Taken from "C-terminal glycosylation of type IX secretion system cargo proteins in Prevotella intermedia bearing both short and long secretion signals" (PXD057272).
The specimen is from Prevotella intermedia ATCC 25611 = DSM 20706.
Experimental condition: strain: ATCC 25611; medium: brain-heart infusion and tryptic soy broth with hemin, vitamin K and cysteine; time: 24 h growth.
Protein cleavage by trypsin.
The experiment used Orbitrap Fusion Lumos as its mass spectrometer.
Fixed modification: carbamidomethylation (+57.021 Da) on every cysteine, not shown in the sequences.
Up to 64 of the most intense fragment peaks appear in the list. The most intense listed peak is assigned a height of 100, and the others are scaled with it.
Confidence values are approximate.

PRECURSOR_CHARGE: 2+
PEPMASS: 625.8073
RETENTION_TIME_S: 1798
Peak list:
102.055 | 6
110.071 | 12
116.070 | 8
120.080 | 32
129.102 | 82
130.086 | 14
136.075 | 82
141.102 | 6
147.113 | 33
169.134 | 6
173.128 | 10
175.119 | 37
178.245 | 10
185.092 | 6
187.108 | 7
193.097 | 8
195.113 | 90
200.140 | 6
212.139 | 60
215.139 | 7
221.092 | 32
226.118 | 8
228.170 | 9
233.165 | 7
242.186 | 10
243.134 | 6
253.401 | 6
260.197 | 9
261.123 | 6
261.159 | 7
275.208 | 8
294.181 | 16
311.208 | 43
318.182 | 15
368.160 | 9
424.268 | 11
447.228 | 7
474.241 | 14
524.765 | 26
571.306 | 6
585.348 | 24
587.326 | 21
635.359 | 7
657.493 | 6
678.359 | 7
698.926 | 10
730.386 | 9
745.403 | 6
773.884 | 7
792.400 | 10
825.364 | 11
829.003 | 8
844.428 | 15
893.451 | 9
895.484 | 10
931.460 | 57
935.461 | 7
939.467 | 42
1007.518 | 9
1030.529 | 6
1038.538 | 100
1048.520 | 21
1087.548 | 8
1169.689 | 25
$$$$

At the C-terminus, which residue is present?
Arginine, i.e. R.

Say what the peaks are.
175.119 -> y1 +R; 474.241 -> y4 +NAN; 587.326 -> y5 +L; 730.386 -> y6 +E[+14.0157]; 844.428 -> y7 +N; 931.460 -> y8 +S; 1030.529 -> y9 +V; 1087.548 -> y10 +G; 221.092 -> b2 +YG; 193.097 -> a2; 136.075 -> imm. Y

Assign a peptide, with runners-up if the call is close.
YGVSNE[+14.0157]LNANR, probability 0.90

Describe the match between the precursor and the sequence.
Theoretical m/z = 625.8098, thus error = -4.0 ppm.

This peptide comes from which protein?
Peptidase M6 (CTM46_07925, A0A2D3LL59), residues 297 to 307; number of other genes with the same peptide: 12.